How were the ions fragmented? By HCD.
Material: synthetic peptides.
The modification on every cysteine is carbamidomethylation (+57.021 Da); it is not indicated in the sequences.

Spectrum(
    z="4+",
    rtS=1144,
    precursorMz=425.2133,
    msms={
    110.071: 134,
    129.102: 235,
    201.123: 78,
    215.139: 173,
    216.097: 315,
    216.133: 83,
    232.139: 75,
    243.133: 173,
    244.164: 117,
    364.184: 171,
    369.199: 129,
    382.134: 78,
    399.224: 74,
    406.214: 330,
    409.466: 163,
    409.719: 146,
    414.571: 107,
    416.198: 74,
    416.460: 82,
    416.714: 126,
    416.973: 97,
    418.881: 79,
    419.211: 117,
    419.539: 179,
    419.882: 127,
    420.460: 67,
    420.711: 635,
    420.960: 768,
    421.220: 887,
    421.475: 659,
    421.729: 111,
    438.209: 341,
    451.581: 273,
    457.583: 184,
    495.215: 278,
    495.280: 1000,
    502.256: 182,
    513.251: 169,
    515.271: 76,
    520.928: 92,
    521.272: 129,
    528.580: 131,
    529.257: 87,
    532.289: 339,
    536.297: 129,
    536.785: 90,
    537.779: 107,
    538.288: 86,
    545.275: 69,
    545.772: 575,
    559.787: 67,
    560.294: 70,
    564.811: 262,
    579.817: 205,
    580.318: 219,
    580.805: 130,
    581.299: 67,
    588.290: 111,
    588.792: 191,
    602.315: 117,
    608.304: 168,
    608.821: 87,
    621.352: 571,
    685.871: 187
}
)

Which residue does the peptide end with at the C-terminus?
It is arginine (R).

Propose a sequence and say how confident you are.
HDELISKSFQGSHGR
Confidence in the match: near certain
Lower-ranked matches: none found

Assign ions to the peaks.
420.960 [precursor-NH3++++] | 420.711 [precursor-H2O++++] | 545.772 [y_10++] | 438.209 [y_8++] | 495.215 [b_4] | 502.256 [y_9++] | 364.184 [y_10+++] | 513.251 [y_5] | 608.304 [b_5] | 110.071 [Imm-H] | 369.199 [y_3] | 602.315 [y_11++] | 520.928 [y_14+++] | 382.134 [b_3] | 232.139 [y_2]

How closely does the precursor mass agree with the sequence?
Calculation gives m/z 425.2143, hence an error of -2.4 ppm.

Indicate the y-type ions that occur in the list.
y2, y3, y5, y8, y9, y10, y11 and y14.

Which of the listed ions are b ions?
b3, b4 and b5.

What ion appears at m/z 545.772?
The peak at m/z 545.772 comes from y_10++, that is, the last 10 residues (SKSFQGSHGR), charge 2+.